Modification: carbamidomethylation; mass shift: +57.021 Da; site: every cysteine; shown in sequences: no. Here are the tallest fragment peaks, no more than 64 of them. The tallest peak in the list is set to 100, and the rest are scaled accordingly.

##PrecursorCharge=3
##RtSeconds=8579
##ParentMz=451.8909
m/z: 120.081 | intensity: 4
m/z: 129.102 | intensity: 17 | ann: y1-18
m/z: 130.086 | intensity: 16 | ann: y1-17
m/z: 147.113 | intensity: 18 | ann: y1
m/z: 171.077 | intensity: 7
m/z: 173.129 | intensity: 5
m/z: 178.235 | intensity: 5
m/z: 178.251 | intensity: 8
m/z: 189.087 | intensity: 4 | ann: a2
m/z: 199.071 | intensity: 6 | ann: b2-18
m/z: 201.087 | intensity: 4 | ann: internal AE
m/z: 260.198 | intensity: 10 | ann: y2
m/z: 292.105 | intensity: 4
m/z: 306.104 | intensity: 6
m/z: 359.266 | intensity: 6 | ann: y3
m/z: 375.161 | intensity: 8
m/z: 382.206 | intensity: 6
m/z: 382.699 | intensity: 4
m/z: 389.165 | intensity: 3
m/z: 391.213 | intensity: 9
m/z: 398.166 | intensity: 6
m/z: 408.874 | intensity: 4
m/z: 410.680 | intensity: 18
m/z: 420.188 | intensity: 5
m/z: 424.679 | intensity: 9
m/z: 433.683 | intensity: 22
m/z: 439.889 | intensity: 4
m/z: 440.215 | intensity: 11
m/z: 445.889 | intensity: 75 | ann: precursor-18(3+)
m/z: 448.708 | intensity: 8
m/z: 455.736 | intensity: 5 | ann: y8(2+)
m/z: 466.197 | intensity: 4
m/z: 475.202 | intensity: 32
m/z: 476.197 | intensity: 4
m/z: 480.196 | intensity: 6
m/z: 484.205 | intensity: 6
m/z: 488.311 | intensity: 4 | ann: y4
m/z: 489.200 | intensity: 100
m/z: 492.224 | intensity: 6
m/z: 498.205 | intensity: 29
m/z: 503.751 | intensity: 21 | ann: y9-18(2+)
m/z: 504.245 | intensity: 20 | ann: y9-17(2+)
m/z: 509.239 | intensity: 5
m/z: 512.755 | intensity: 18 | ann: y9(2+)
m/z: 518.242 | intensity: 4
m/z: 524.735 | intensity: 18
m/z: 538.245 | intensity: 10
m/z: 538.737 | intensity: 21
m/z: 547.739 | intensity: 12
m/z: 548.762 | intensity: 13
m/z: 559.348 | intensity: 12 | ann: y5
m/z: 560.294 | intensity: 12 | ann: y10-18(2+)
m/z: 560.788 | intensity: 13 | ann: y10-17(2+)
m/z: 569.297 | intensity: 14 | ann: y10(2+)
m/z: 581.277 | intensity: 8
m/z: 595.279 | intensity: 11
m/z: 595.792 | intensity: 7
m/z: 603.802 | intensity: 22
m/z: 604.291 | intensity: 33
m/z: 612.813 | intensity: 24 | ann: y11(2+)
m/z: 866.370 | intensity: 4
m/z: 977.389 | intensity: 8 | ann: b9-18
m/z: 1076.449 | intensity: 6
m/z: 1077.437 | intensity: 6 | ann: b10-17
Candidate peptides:
1) ESLNEAIAEVLK, carrying a calcium ion in place of two protons (+37.947 Da) at an undetermined site | 0.90
Protein: Large ribosomal subunit protein uL1 (rpl-10a, Q9N4I4)

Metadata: Species: Caenorhabditis elegans. Sample details: material: whole body; genotype: wild type; treatment: Pseudomonas lurida MYb11; time: 12 h post L4 (young adult); medium: peptone-free medium plates. The digestion used trypsin. Fragmentation was carried out by HCD, with Orbitrap Fusion Lumos as the instrument.